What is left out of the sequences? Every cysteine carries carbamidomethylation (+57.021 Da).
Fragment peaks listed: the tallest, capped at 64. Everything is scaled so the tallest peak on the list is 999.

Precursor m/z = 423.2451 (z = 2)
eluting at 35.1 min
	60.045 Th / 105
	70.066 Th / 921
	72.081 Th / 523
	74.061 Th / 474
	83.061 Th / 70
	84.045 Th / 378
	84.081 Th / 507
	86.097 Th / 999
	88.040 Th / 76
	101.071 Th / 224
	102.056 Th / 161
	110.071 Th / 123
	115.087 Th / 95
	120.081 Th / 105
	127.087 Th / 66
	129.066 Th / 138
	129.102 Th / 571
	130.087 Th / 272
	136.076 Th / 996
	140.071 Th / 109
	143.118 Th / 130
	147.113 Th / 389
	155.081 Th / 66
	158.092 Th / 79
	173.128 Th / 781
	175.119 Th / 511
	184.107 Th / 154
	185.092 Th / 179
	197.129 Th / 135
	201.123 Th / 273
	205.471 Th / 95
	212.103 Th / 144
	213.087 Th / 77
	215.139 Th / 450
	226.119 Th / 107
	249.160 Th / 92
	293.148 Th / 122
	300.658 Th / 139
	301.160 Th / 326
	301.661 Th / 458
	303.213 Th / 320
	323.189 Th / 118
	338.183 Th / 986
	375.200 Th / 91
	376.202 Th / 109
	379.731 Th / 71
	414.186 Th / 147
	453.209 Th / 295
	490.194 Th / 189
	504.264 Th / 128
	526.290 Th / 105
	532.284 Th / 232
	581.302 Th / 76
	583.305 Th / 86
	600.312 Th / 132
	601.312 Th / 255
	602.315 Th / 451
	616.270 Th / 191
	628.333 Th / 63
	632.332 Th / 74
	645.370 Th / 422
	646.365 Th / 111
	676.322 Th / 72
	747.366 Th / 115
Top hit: SLLNDKR
Certainty: 95%
Modified residues: none
Precursor mass error: -1.2 ppm
Matched intensity: 27%
Cleavages seen: 5 of 6
Measured neutral mass: 844.476 Da
Residues whose order the peaks leave open: N4-D5
Labelled peaks: 60.045 -> a1 | 84.081 -> K-NH3 immonium | 86.097 -> L/I immonium | 88.040 -> D immonium | 158.092 -> y1-NH3 | 173.128 -> a2 | 175.119 -> y1 | 201.123 -> b2 | 303.213 -> y2 | 323.189 -> y5(2+) | 379.731 -> y6(2+) | 532.284 -> y4 | 645.370 -> y5

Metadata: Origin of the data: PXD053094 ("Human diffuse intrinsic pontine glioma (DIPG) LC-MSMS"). The material is from Homo sapiens. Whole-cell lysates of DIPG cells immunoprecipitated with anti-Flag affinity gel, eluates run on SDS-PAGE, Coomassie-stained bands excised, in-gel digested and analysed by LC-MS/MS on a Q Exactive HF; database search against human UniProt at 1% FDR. Experimental condition: material: anti-Flag immunoprecipitate from whole-cell lysate; extract: Flag affinity pull-down, SDS-PAGE gel bands. Digestion of the proteins employed trypsin. Fragmentation: HCD; instrument: Q Exactive HF.